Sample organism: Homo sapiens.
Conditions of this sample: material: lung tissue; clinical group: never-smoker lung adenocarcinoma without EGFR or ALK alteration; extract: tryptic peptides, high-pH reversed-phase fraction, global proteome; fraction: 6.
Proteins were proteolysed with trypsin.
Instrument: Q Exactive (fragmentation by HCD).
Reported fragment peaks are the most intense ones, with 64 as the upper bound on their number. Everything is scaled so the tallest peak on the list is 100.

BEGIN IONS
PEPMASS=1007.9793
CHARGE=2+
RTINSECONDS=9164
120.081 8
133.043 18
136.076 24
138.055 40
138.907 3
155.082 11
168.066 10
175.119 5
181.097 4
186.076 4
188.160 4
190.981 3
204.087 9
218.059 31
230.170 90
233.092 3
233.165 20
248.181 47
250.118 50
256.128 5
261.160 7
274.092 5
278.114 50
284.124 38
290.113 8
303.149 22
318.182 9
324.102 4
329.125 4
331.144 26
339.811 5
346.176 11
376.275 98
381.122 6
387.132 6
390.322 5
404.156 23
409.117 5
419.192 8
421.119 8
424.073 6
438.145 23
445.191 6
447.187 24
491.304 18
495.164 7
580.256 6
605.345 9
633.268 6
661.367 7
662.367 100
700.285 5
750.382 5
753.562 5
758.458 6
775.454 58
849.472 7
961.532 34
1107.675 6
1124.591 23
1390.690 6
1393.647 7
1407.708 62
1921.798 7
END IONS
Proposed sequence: NYC[Carbamidomethyl]GLPGEYWLGNDK[TMT6plex]
Estimated confidence: confident, 99%
PTMs: carbamidomethylation on C3 and a TMT 6/10/11-plex tag on K15 | Precursor mass error: -0.8 ppm | Explained intensity: 70% | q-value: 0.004 | Protein: Fibrinogen beta chain (FGB, P02675) | Taxon: Homo sapiens | Precursor neutral mass: 2013.944 Da | Order not fixed by the main ion series: N1-Y2, P6-E8
Fragment matches: 133.043 immonium C(cam) | 136.076 immonium Y | 155.082 int(PG) | 218.059 int(C[Carbamidomethyl]G) | 230.170 whole tag | 250.118 a2 | 278.114 b2 | 284.124 int(PGE) | 324.102 int(YC[Carbamidomethyl]) | 331.144 int(C[Carbamidomethyl]GL) | 376.275 y1 | 381.122 int(YC[Carbamidomethyl]G) | 421.119 b3-NH3 | 438.145 b3 | 447.187 int(PGEY) | 491.304 y2 | 495.164 b4 | 605.345 y3 | 633.268 int(PGEYW) | 662.367 y4 | 775.454 y5 | 961.532 y6 | 1124.591 y7 | 1390.690 y10-NH3 | 1407.708 y10